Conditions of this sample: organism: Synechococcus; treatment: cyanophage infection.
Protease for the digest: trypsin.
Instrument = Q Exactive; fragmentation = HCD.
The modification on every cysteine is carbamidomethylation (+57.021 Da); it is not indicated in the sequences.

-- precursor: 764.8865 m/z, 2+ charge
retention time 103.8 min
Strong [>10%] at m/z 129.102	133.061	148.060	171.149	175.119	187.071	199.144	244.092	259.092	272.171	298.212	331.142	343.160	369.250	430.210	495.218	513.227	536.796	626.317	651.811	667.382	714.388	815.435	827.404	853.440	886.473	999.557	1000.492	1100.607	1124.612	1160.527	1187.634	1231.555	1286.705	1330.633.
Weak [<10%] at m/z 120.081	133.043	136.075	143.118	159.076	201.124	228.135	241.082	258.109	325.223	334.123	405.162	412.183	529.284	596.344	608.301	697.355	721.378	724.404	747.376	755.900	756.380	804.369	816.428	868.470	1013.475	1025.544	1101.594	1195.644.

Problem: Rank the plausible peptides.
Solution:
1. VVVACPVKGDVAGEE | 0.99

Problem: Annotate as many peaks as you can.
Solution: 148.060 is y(1) | 334.123 is y(3) | 405.162 is y(4) | 804.369 is y(8) | 1000.492 is y(10) | 1160.527 is y(11) | 1231.555 is y(12) | 1330.633 is y(13) | 199.144 is b(2) | 298.212 is b(3) | 369.250 is b(4) | 529.284 is b(5) | 1025.544 is b(10) | 1124.612 is b(11) | 1195.644 is b(12) | 259.092 is y(2)-H2O | 171.149 is a(2) | 756.380 is parent-NH3++ | 228.135 is internal-VAG | 258.109 is internal-AGE | 325.223 is internal-PVK | 331.142 is internal-VAC | 343.160 is internal-GDVA | 430.210 is internal-VVAC | 596.344 is internal-PVKGDV | 133.043 is immonium C(cam)

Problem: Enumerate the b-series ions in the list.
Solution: b2, b3, b4, b5, b10, b11 and b12.

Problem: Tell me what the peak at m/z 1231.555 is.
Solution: The annotation at m/z 1231.555 is y(12), which stands for the last 12 residues (ACPVKGDVAGEE), charge 1+.

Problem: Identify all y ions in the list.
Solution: y1, y3, y4, y8, y10, y11, y12 and y13.